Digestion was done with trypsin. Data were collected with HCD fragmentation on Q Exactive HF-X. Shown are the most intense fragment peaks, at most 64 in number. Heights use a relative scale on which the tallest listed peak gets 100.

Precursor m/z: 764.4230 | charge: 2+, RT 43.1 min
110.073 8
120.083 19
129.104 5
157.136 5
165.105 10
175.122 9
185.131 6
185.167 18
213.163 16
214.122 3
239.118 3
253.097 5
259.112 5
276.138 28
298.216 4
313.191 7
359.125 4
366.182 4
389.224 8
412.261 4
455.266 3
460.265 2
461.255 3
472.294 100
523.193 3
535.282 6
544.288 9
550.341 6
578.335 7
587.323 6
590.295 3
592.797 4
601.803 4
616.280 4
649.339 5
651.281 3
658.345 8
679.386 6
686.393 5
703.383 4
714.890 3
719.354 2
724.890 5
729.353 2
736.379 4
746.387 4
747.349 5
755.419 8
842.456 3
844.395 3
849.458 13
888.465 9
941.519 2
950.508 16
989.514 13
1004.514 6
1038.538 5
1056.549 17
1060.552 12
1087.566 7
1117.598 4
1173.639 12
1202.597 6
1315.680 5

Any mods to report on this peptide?
None to report.

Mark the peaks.
472.294: y_4, 185.167: a_2, 1056.549: b_9, 950.508: y_8, 213.163: b_2, 849.458: y_7, 175.122: y_1, 544.288: y_9²⁺, 755.419: parent-H2O²⁺, 658.345: y_11²⁺, 110.073: Imm-H, 578.335: b_5, 1087.566: y_9, 535.282: y_9-H2O²⁺, 1202.597: y_10, 679.386: b_6, 550.341: a_5, 587.323: y_5, 1038.538: b_9-H2O, 1315.680: y_11, 649.339: y_11-H2O²⁺, 253.097: int. DH, 686.393: y_6, 601.803: y_10²⁺, 592.797: y_10-H2O²⁺, 366.182: int. LDH, 239.118: int. HT, 842.456: b_7, 714.890: y_12²⁺, 455.266: y_4-NH3, 941.519: b_8

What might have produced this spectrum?
  VILDHTYVDPSLR | 0.99
Likely interfering peptide: VVNVIGNGNVSTDIK (2+, m/z 764.93): 313.191: b_3, 412.261: b_4, 1004.514: y_10, 1117.598: y_11